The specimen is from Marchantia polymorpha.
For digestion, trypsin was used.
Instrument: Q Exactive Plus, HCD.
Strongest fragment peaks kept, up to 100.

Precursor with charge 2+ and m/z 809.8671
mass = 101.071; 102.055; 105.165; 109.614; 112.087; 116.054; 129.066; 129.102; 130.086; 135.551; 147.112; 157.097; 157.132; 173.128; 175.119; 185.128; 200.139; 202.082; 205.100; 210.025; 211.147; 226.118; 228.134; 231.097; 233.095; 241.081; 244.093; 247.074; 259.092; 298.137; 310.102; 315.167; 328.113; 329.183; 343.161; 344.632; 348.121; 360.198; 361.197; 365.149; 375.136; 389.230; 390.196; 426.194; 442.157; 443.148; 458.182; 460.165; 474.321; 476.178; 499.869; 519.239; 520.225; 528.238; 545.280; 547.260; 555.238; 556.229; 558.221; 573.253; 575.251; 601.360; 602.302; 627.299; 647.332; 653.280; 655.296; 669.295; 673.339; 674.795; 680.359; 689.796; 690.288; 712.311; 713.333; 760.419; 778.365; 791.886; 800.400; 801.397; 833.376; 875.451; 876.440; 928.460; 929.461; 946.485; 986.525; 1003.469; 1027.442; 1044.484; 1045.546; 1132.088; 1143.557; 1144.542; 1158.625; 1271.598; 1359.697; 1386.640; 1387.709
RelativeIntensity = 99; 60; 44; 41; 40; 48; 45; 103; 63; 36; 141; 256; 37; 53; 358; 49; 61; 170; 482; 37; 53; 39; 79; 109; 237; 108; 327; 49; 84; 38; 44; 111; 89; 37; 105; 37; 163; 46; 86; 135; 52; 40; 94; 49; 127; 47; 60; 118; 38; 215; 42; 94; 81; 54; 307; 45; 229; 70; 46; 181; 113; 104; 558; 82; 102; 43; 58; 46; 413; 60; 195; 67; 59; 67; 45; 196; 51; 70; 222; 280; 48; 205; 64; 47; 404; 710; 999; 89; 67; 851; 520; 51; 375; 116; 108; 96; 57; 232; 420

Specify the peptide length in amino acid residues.
14 residues.

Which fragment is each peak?
101.071: immonium Q, 112.087: immonium R-NH3, 175.119: y1, 205.100: a2, 226.118: internal AGP, 233.095: b2, 343.161: internal DQV, 348.121: b3, 361.197: y2, 476.178: b4, 545.280: y4, 558.221: b5-NH3, 575.251: b5, 602.302: y5, 627.299: y11-H2O(2+), 673.339: y6, 801.397: y7, 929.461: y8, 1027.442: y9-NH3, 1044.484: y9, 1143.557: y10, 1271.598: y11, 1386.640: y12

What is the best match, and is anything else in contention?
TMDQVDQQAGPSWR
ID confidence: 0.99
Probably co-isolated: EESNLVADLKENEK (2+), giving 147.112: y1, 259.092: b2, 390.196: y3, 460.165: b4, 519.239: y4, 573.253: b5, 647.332: y5, 760.419: y6, 875.451: y7, 946.485: y8, 1045.546: y9